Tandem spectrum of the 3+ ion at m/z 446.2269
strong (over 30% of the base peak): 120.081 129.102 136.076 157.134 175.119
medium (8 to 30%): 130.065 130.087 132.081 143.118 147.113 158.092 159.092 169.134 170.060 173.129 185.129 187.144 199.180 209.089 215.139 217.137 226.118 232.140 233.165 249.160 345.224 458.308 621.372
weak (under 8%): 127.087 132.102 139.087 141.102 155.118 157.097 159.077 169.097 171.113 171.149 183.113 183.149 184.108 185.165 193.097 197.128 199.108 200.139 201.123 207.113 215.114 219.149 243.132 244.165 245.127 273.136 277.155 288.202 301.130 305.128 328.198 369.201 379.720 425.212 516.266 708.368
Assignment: DKDGYHYILGR, probability 98%
Mods: none; Molecular formula: C60H89N17O18; Theoretical neutral mass: 1335.6571 Da; Share of listed intensity explained: 34%; Bond coverage: 6 of 10; Order not fixed by the main ion series: D1-Y5
Fragment ions: 175.12 -> y1 | 232.14 -> y2 | 345.22 -> y3 | 458.31 -> y4 | 621.37 -> y5 | 379.72 -> y6++ | 158.09 -> y1-NH3 | 215.11 -> y2-NH3 | 328.20 -> y3-NH3 | 226.12 -> b2-H2O | 136.08 -> imm(Y)

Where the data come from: Experimental condition: organism: wastewater treatment plant microbial community; extract: total protein, tryptic peptides. Protein digestion was performed with trypsin. Fragmentation by HCD; spectra measured on Q Exactive Plus.